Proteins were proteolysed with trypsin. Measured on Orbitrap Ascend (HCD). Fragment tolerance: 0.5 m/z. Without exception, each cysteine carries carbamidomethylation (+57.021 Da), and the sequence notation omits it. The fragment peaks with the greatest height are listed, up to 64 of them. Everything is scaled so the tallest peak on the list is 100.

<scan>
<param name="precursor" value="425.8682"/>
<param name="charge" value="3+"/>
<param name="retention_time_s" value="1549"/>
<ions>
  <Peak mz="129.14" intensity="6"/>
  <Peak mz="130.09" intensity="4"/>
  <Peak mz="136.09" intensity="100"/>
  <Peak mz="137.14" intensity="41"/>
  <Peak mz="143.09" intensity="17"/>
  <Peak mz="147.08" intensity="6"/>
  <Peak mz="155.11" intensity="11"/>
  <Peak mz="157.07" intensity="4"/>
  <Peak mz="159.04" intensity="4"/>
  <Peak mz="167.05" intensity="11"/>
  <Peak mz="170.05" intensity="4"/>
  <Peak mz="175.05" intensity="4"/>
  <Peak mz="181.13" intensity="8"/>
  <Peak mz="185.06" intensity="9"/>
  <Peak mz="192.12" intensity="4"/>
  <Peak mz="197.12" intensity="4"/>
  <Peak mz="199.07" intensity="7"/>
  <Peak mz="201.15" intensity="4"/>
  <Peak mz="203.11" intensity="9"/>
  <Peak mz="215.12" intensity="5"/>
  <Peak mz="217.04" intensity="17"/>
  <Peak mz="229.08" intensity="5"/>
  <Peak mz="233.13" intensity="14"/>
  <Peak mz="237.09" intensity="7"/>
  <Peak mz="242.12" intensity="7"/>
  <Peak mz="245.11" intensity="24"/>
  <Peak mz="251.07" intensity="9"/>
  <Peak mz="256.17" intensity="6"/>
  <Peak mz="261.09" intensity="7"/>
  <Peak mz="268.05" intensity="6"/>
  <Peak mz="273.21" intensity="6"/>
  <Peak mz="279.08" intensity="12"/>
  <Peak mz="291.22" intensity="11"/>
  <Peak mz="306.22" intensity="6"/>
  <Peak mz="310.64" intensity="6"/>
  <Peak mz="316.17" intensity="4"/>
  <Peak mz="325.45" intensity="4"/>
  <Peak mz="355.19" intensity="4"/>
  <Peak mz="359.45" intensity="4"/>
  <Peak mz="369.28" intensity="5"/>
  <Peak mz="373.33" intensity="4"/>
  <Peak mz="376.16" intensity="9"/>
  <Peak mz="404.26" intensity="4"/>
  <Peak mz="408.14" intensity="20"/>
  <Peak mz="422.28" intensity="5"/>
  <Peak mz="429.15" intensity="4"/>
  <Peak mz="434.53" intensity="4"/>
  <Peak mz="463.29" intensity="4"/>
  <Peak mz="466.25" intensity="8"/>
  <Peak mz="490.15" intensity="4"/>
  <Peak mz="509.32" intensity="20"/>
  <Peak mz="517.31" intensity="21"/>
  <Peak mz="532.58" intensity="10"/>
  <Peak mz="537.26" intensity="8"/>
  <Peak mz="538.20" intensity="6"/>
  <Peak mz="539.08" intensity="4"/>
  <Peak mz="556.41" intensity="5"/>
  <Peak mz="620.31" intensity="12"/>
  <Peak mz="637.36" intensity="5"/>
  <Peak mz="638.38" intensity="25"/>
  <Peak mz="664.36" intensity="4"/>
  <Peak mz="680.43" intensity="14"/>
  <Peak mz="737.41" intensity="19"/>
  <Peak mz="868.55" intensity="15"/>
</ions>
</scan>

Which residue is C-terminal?
K (lysine).

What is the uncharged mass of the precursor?
Subtract 1.00728 from the m/z and multiply the result by 3: 1274.583 Da.

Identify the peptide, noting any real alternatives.
YDEMVESMK[+8.0142]K[+8.0142]
ID confidence: very strong
Next best: none in contention

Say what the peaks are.
Imm-Y	136.09
y1	155.11
a2	251.07
b2-H2O	261.09
y2-H2O	273.21
b2	279.08
y2	291.22
y6++	369.28
y3-H2O	404.26
b3	408.14
y3	422.28
y4	509.32
y5-H2O or b5-H2O	620.31
y5	638.38
y6	737.41
y7	868.55

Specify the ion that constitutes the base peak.
That peak, m/z 136.09, is Imm-Y: the immonium ion of tyrosine.